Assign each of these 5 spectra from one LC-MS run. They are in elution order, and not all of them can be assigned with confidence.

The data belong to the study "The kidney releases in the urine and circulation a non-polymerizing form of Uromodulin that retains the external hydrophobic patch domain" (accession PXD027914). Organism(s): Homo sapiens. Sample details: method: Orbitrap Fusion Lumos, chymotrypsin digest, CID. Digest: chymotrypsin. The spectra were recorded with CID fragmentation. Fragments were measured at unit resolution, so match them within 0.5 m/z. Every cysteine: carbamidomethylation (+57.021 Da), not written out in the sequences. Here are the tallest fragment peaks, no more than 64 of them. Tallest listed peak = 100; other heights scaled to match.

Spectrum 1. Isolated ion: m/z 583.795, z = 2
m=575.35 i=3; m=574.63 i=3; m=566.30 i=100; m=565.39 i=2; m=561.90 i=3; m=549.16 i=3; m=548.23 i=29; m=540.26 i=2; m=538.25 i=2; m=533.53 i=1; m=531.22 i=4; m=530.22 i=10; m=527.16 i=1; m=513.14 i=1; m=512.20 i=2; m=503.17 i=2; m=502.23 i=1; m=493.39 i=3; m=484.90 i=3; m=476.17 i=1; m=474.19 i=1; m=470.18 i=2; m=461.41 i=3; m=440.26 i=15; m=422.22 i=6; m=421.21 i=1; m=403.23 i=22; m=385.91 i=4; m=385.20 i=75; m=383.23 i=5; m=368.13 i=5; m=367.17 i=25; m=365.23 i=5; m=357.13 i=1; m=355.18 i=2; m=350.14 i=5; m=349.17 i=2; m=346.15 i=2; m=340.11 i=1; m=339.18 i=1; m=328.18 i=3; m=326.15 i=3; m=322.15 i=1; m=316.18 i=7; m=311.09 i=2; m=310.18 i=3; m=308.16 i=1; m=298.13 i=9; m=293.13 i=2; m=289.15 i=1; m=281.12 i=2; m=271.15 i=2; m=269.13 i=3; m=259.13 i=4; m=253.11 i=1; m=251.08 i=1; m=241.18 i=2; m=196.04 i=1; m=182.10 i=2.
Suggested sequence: TPSKQSNNKY, probability 35%
Precursor neutral mass: 1165.575 Da
Peak labels:
m=575.35 i=3 ?; m=574.63 i=3 ?; m=566.30 i=100 ?; m=565.39 i=2 ?; m=561.90 i=3 ?; m=549.16 i=3 ?; m=548.23 i=29 ?; m=540.26 i=2 ?; m=538.25 i=2 y4; m=533.53 i=1 ?; m=531.22 i=4 ?; m=530.22 i=10 ?; m=527.16 i=1 ?; m=513.14 i=1 ?; m=512.20 i=2 ?; m=503.17 i=2 ?; m=502.23 i=1 ?; m=493.39 i=3 ?; m=484.90 i=3 ?; m=476.17 i=1 ?; m=474.19 i=1 ?; m=470.18 i=2 ?; m=461.41 i=3 ?; m=440.26 i=15 ?; m=422.22 i=6 ?; m=421.21 i=1 ?; m=403.23 i=22 ?; m=385.91 i=4 ?; m=385.20 i=75 ?; m=383.23 i=5 ?; m=368.13 i=5 ?; m=367.17 i=25 ?; m=365.23 i=5 ?; m=357.13 i=1 ?; m=355.18 i=2 ?; m=350.14 i=5 ?; m=349.17 i=2 ?; m=346.15 i=2 ?; m=340.11 i=1 ?; m=339.18 i=1 ?; m=328.18 i=3 ?; m=326.15 i=3 ?; m=322.15 i=1 ?; m=316.18 i=7 ?; m=311.09 i=2 ?; m=310.18 i=3 y2; m=308.16 i=1 ?; m=298.13 i=9 ?; m=293.13 i=2 ?; m=289.15 i=1 ?; m=281.12 i=2 ?; m=271.15 i=2 ?; m=269.13 i=3 ?; m=259.13 i=4 ?; m=253.11 i=1 ?; m=251.08 i=1 ?; m=241.18 i=2 ?; m=196.04 i=1 ?; m=182.10 i=2 ?.

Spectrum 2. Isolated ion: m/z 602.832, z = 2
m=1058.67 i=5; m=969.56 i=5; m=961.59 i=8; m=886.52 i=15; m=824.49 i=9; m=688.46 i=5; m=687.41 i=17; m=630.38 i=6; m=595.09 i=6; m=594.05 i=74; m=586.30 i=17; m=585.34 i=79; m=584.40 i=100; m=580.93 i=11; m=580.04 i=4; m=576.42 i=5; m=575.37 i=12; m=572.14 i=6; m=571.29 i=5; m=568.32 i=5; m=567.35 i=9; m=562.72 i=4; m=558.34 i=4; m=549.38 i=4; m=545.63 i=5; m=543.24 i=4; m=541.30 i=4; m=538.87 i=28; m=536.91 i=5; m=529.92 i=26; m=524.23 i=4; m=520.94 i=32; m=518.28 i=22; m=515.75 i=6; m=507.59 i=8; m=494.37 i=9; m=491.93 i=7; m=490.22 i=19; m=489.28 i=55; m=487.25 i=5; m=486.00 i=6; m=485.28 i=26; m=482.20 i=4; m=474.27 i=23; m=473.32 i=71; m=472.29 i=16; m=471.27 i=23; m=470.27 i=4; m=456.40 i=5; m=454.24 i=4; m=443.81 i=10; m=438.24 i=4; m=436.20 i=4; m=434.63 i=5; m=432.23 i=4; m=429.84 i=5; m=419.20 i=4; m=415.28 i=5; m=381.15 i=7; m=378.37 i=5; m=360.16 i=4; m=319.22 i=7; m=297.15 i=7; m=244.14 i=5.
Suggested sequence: SRHHGPTITAK, probability 99%
Modifications: none; Intensity explained: 32%; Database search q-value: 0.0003; Protein match: Protein AMBP (AMBP, P02760); Precursor neutral mass: 1203.649 Da
Peak labels:
m=1058.67 i=5 b10; m=969.56 i=5 b9-H2O; m=961.59 i=8 y9; m=886.52 i=15 b8; m=824.49 i=9 y8; m=688.46 i=5 y7 iso1; m=687.41 i=17 y7; m=630.38 i=6 y6; m=595.09 i=6 ?; m=594.05 i=74 precursor-H2O²⁺; m=586.30 i=17 ?; m=585.34 i=79 ?; m=584.40 i=100 ?; m=580.93 i=11 ?; m=580.04 i=4 ?; m=576.42 i=5 b5 iso1; m=575.37 i=12 b5; m=572.14 i=6 ?; m=571.29 i=5 ?; m=568.32 i=5 ?; m=567.35 i=9 ?; m=562.72 i=4 ?; m=558.34 i=4 b5-NH3; m=549.38 i=4 ?; m=545.63 i=5 ?; m=543.24 i=4 ?; m=541.30 i=4 ?; m=538.87 i=28 ?; m=536.91 i=5 ?; m=529.92 i=26 b10²⁺; m=524.23 i=4 ?; m=520.94 i=32 b10-H2O²⁺; m=518.28 i=22 b4; m=515.75 i=6 ?; m=507.59 i=8 ?; m=494.37 i=9 b9²⁺; m=491.93 i=7 ?; m=490.22 i=19 ?; m=489.28 i=55 ?; m=487.25 i=5 ?; m=486.00 i=6 ?; m=485.28 i=26 ?; m=482.20 i=4 ?; m=474.27 i=23 ?; m=473.32 i=71 ?; m=472.29 i=16 ?; m=471.27 i=23 ?; m=470.27 i=4 ?; m=456.40 i=5 ?; m=454.24 i=4 ?; m=443.81 i=10 b8²⁺; m=438.24 i=4 ?; m=436.20 i=4 ?; m=434.63 i=5 ?; m=432.23 i=4 y4; m=429.84 i=5 ?; m=419.20 i=4 ?; m=415.28 i=5 y4-NH3; m=381.15 i=7 b3; m=378.37 i=5 ?; m=360.16 i=4 ?; m=319.22 i=7 y3; m=297.15 i=7 ?; m=244.14 i=5 b2.

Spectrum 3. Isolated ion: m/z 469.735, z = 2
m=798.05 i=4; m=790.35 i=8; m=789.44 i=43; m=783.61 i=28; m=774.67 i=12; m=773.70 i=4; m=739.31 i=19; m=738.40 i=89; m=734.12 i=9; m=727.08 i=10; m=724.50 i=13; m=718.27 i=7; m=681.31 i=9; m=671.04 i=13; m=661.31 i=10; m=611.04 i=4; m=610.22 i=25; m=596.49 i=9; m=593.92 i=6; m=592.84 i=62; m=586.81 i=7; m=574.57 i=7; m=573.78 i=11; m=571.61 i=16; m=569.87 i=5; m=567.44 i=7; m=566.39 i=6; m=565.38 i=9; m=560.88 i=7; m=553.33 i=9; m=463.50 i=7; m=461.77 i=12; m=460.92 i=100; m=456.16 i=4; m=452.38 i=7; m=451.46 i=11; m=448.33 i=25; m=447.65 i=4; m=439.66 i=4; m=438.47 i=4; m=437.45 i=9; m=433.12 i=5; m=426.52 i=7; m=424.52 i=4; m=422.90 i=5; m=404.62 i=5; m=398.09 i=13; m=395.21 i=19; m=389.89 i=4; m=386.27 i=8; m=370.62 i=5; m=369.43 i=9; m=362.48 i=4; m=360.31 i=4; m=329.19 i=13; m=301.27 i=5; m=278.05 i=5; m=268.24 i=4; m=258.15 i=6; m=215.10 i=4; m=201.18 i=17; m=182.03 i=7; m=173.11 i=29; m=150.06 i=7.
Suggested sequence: SLGAGSSTKM, probability 99%
Modifications: none; Intensity explained: 53%; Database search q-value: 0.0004; Protein match: Plasma serine protease inhibitor (SERPINA5, P05154); Precursor neutral mass: 937.455 Da
Peak labels:
m=798.05 i=4 ?; m=790.35 i=8 b9 iso1; m=789.44 i=43 b9; m=783.61 i=28 ?; m=774.67 i=12 ?; m=773.70 i=4 ?; m=739.31 i=19 y8 iso1; m=738.40 i=89 y8; m=734.12 i=9 ?; m=727.08 i=10 ?; m=724.50 i=13 ?; m=718.27 i=7 ?; m=681.31 i=9 y7; m=671.04 i=13 ?; m=661.31 i=10 b8; m=611.04 i=4 y6 iso1; m=610.22 i=25 y6; m=596.49 i=9 ?; m=593.92 i=6 ?; m=592.84 i=62 ?; m=586.81 i=7 ?; m=574.57 i=7 ?; m=573.78 i=11 ?; m=571.61 i=16 ?; m=569.87 i=5 ?; m=567.44 i=7 ?; m=566.39 i=6 ?; m=565.38 i=9 ?; m=560.88 i=7 ?; m=553.33 i=9 y5; m=463.50 i=7 ?; m=461.77 i=12 ?; m=460.92 i=100 precursor-H2O²⁺; m=456.16 i=4 ?; m=452.38 i=7 ?; m=451.46 i=11 ?; m=448.33 i=25 y4-H2O; m=447.65 i=4 ?; m=439.66 i=4 ?; m=438.47 i=4 ?; m=437.45 i=9 ?; m=433.12 i=5 ?; m=426.52 i=7 ?; m=424.52 i=4 ?; m=422.90 i=5 ?; m=404.62 i=5 ?; m=398.09 i=13 ?; m=395.21 i=19 b9²⁺; m=389.89 i=4 ?; m=386.27 i=8 b5; m=370.62 i=5 ?; m=369.43 i=9 ?; m=362.48 i=4 ?; m=360.31 i=4 ?; m=329.19 i=13 b4; m=301.27 i=5 a4; m=278.05 i=5 y2; m=268.24 i=4 ?; m=258.15 i=6 b3; m=215.10 i=4 ?; m=201.18 i=17 b2; m=182.03 i=7 ?; m=173.11 i=29 a2; m=150.06 i=7 y1.

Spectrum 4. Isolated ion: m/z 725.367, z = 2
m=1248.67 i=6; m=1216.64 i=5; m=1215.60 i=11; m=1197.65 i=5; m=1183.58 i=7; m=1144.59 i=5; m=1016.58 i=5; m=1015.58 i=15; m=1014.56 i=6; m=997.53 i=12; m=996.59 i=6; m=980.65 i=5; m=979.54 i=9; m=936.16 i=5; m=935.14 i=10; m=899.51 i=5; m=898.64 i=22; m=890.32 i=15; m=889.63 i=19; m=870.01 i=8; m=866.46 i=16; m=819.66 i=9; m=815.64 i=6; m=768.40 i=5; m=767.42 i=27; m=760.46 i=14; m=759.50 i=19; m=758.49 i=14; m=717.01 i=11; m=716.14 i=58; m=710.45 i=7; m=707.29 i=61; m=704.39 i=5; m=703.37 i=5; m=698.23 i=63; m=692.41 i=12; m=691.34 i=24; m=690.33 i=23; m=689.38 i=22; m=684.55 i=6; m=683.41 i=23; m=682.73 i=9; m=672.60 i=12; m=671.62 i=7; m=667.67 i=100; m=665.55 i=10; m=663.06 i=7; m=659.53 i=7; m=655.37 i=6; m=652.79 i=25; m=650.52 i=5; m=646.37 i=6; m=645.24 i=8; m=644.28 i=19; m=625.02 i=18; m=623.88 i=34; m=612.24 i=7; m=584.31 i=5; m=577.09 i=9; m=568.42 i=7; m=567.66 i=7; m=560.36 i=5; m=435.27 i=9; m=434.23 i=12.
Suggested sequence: AGGDGLLVGSEKVTM(ox), probability 75%
Precursor neutral mass: 1448.719 Da
Peak labels:
m=1248.67 i=6 ?; m=1216.64 i=5 ?; m=1215.60 i=11 ?; m=1197.65 i=5 ?; m=1183.58 i=7 b13; m=1144.59 i=5 ?; m=1016.58 i=5 ?; m=1015.58 i=15 ?; m=1014.56 i=6 ?; m=997.53 i=12 ?; m=996.59 i=6 ?; m=980.65 i=5 y9 iso1; m=979.54 i=9 y9; m=936.16 i=5 ?; m=935.14 i=10 ?; m=899.51 i=5 ?; m=898.64 i=22 ?; m=890.32 i=15 ?; m=889.63 i=19 ?; m=870.01 i=8 ?; m=866.46 i=16 y8; m=819.66 i=9 ?; m=815.64 i=6 ?; m=768.40 i=5 y7 iso1; m=767.42 i=27 y7; m=760.46 i=14 ?; m=759.50 i=19 ?; m=758.49 i=14 ?; m=717.01 i=11 ?; m=716.14 i=58 precursor-H2O²⁺; m=710.45 i=7 y6; m=707.29 i=61 ?; m=704.39 i=5 ?; m=703.37 i=5 ?; m=698.23 i=63 ?; m=692.41 i=12 ?; m=691.34 i=24 ?; m=690.33 i=23 ?; m=689.38 i=22 ?; m=684.55 i=6 b8 iso1; m=683.41 i=23 b8; m=682.73 i=9 ?; m=672.60 i=12 ?; m=671.62 i=7 ?; m=667.67 i=100 ?; m=665.55 i=10 ?; m=663.06 i=7 ?; m=659.53 i=7 ?; m=655.37 i=6 a8; m=652.79 i=25 ?; m=650.52 i=5 ?; m=646.37 i=6 ?; m=645.24 i=8 ?; m=644.28 i=19 ?; m=625.02 i=18 ?; m=623.88 i=34 y12-H2O²⁺; m=612.24 i=7 ?; m=584.31 i=5 b7; m=577.09 i=9 ?; m=568.42 i=7 ?; m=567.66 i=7 ?; m=560.36 i=5 ?; m=435.27 i=9 ?; m=434.23 i=12 ?.

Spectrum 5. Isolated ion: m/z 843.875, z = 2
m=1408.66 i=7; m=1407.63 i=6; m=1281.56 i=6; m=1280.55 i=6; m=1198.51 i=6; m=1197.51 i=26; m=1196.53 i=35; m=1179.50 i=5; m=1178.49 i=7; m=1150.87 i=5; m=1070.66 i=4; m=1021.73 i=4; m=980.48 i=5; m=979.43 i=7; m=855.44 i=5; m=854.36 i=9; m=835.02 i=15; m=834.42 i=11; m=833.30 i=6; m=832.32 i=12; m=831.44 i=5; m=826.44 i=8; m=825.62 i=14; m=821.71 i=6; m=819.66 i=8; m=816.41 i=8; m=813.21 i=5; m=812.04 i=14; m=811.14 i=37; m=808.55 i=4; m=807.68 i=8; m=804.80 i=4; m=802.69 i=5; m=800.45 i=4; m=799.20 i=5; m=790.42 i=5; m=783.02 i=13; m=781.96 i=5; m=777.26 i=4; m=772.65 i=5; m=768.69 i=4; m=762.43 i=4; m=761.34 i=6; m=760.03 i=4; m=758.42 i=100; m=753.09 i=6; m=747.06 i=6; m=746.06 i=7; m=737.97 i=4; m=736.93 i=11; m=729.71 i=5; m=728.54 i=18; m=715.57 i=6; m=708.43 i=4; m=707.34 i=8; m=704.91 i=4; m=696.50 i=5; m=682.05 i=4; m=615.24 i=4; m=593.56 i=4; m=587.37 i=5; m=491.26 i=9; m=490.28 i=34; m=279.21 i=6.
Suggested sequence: GHPNPGM(ox)FPSGTPGGPY at M+1, probability 80%; alternatively GHPNP(ox)GMFPSGTPGGPY at M+1, probability 10%
The site of the modification is ambiguous.
Protein match: Peflin (PEF1, Q9UBV8); Precursor neutral mass: 1685.735 Da (M+1 peak)
Peak labels for the leading candidate:
m=1408.66 i=7 ?; m=1407.63 i=6 b15; m=1281.56 i=6 y13 iso1; m=1280.55 i=6 y13; m=1198.51 i=6 ?; m=1197.51 i=26 b12 iso1; m=1196.53 i=35 b12; m=1179.50 i=5 ?; m=1178.49 i=7 b12-H2O; m=1150.87 i=5 ?; m=1070.66 i=4 ?; m=1021.73 i=4 ?; m=980.48 i=5 y10 iso1; m=979.43 i=7 y10; m=855.44 i=5 b8 iso1; m=854.36 i=9 b8; m=835.02 i=15 ?; m=834.42 i=11 precursor-H2O²⁺; m=833.30 i=6 y9 iso1; m=832.32 i=12 y9; m=831.44 i=5 ?; m=826.44 i=8 ?; m=825.62 i=14 ?; m=821.71 i=6 ?; m=819.66 i=8 ?; m=816.41 i=8 ?; m=813.21 i=5 ?; m=812.04 i=14 ?; m=811.14 i=37 ?; m=808.55 i=4 ?; m=807.68 i=8 ?; m=804.80 i=4 ?; m=802.69 i=5 ?; m=800.45 i=4 ?; m=799.20 i=5 ?; m=790.42 i=5 ?; m=783.02 i=13 ?; m=781.96 i=5 ?; m=777.26 i=4 ?; m=772.65 i=5 ?; m=768.69 i=4 ?; m=762.43 i=4 ?; m=761.34 i=6 ?; m=760.03 i=4 ?; m=758.42 i=100 ?; m=753.09 i=6 ?; m=747.06 i=6 ?; m=746.06 i=7 ?; m=737.97 i=4 ?; m=736.93 i=11 ?; m=729.71 i=5 ?; m=728.54 i=18 ?; m=715.57 i=6 ?; m=708.43 i=4 b7 iso1; m=707.34 i=8 b7; m=704.91 i=4 ?; m=696.50 i=5 ?; m=682.05 i=4 ?; m=615.24 i=4 ?; m=593.56 i=4 ?; m=587.37 i=5 ?; m=491.26 i=9 y5 iso1; m=490.28 i=34 y5; m=279.21 i=6 y2.